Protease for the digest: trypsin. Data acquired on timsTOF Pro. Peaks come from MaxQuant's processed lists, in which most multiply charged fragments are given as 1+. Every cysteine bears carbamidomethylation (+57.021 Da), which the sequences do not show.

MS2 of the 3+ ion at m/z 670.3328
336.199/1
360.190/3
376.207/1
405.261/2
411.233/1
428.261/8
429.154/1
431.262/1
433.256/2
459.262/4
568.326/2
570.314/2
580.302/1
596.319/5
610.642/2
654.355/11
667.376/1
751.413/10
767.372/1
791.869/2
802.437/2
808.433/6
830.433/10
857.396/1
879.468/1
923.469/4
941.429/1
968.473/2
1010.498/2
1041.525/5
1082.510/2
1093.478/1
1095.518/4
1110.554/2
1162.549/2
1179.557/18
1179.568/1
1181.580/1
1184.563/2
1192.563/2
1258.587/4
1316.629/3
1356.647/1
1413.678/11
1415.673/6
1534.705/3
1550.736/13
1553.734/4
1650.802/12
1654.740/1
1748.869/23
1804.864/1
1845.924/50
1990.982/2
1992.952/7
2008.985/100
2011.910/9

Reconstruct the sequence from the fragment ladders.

The 3+ precursor at m/z 670.3328 corresponds to a neutral mass of 2007.977 Da.

y fragments, read from the C-terminus, starting with one water and one proton (19.018):
y? 428.261: +409.243 = a stretch that the mass alone does not identify
y? 654.355: +226.094 = possibly E + P
y? 751.413: +97.058 = P
y? 808.433: +57.020 = G
y? 968.473: +160.040 = C(+57.02)
y? 1082.510: +114.037 = N
y? 1179.557: +97.047 = P
y? 1316.629: +137.072 = H
y? 1413.678: +97.049 = P
y? 1550.736: +137.058 = H
y? 1748.869: +198.133 = a mass that would fit V + V
y? 1845.924: +97.055 = P
Step from the final y ion to the whole peptide (MH+): 163.06 = Y

The b-ion series, read from the N-terminus, with a start of 1.007 (one proton):
b? 360.190: +359.183 = a stretch that the mass alone does not identify
b? 459.262: +99.072 = V
b? 596.319: +137.057 = H
b? 830.433: +234.114 = possibly A + Y, or F + S, or H + P
b? 1041.525: +211.092 = possibly N + P
b? 1258.587: +217.062 = possibly C(+57.02) + G

b 360.190 plus y 1748.869 differs from the neutral mass plus two protons by 99.07 = V

These steps get as far as YPVVHPHPNCGP[226.094][409.243], leaving the gaps open.

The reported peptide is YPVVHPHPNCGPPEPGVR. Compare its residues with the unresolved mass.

PE weighs 226.095, for the gap of 226.094.
PGVR weighs 409.244, for the gap of 409.243.
Its calculated mass is 2007.974 Da, and the precursor gives 2007.977.

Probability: 0.99
Peak assignments:
* 2008.99 = parent
* 1845.92 = y17
* 1748.87 = y16
* 1179.56 = y11
* 1550.74 = y14
* 1413.68 = y13
* 654.36 = y6
* 751.41 = y7
* 830.43 = b7
* 428.26 = y4
* 808.43 = y8
* 596.32 = b5
* 1041.53 = b9
* 459.26 = b4
* 923.47 = y17++
* 1258.59 = b11
* 1316.63 = y12
* 360.19 = b3
* 1082.51 = y10
* 968.47 = y9
* 433.26 = PVVH internal
* 568.33 = a5
* 1162.55 = y11-NH3
* 802.44 = a7
* 411.23 = y4-NH3
* 376.21 = y7++
* 429.15 = PNCG internal